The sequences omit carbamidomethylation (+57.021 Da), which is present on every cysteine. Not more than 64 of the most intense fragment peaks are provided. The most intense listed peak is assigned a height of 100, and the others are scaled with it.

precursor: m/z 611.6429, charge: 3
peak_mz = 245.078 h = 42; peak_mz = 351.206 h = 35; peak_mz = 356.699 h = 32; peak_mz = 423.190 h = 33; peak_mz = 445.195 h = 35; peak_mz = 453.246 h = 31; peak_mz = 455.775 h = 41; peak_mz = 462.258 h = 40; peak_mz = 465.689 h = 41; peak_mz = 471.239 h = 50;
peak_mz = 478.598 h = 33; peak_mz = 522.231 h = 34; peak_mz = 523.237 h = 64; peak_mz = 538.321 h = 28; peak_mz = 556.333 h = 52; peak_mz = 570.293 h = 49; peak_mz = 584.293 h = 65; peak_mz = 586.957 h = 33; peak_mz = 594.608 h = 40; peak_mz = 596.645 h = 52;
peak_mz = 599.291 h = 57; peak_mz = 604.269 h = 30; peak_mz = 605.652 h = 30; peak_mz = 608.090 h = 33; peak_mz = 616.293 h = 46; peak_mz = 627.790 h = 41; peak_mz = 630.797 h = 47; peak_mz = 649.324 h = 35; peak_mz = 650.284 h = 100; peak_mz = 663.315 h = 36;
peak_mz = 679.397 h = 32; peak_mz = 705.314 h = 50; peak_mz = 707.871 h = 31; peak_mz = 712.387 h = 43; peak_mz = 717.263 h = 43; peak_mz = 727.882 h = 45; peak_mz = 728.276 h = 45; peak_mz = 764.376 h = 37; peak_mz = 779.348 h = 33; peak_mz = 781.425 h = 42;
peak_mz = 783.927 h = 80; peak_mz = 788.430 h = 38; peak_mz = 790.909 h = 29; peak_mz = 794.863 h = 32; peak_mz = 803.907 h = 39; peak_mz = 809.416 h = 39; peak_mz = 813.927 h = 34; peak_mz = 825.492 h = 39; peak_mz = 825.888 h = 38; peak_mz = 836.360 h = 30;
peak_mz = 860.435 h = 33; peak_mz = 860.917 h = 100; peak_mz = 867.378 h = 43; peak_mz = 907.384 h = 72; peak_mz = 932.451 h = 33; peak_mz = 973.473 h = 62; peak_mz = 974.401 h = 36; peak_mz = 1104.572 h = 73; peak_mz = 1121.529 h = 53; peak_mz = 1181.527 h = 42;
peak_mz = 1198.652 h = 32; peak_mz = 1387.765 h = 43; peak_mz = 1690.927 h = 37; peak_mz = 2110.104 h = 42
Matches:
1) LIDEIQLTQEQMSER - 90%
Calculated mass: 1831.8986 Da; Share of listed intensity explained: 18%; Bond coverage: 6 of 14; Residues the ladder does not order: L1-E4, I5-Q6, L7-T8, M12-R15
Fragment matches:
  522.231 y4
  650.284 y5
  779.348 y6
  907.384 y7
  1121.529 y9
  471.239 b4
  712.387 b6
  445.195 y7-H2O^2+
  616.293 y10-H2O^2+
  794.863 y13-H2O^2+

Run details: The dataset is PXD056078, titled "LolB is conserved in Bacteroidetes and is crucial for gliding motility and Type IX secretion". organism=Flavobacterium johnsoniae. Digestion protease: trypsin. MS instrument: timsTOF Pro.